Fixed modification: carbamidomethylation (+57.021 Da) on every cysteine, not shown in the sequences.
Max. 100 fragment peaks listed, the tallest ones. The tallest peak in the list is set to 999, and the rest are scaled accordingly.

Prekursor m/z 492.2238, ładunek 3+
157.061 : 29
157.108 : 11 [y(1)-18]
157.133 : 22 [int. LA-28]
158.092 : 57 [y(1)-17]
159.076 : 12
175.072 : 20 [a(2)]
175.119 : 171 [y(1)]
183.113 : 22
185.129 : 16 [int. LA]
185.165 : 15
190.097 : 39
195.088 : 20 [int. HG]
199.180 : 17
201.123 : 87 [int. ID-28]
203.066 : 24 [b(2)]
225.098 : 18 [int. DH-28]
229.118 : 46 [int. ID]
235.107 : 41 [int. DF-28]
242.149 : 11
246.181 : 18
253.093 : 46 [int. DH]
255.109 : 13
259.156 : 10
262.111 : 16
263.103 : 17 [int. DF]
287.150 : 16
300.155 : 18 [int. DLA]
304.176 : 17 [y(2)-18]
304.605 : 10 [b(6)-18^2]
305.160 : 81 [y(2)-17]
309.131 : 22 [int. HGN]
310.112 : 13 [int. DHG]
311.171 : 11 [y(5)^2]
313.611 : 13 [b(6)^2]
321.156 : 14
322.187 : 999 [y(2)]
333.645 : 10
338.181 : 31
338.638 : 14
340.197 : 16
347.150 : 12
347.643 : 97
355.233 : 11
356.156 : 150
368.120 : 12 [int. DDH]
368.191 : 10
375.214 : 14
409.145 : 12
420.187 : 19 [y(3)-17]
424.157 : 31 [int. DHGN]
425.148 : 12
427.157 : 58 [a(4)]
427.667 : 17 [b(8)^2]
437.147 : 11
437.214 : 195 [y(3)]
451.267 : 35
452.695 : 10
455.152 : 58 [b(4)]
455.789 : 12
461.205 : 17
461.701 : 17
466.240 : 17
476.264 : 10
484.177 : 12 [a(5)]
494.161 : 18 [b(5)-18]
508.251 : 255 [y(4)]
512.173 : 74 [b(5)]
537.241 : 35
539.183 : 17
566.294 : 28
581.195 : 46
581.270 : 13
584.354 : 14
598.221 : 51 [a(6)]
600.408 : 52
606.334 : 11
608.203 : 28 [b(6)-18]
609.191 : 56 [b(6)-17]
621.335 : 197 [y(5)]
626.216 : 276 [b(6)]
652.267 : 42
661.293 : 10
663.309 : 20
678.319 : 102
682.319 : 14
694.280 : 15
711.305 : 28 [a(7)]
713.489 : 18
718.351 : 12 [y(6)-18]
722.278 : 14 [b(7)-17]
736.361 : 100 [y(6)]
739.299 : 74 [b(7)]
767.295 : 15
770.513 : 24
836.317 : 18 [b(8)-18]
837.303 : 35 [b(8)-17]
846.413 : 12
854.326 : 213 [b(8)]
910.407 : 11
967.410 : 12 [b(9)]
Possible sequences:
* SDDHGNIDLADFR (99%)
Modifications: none
Formula: C61H91N19O24
Precursor error: +0.8 ppm
Organism: Ruegeria pomeroyi
Neutral mass: 1473.650 Da

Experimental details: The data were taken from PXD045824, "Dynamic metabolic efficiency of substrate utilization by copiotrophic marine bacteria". The study covers Alteromonas macleodii and Ruegeria pomeroyi DSS-3. Sample details: strain: DSS-3; material: cells; medium: glucose + acetate. The proteins were cleaved with trypsin. The instrument was Orbitrap Fusion.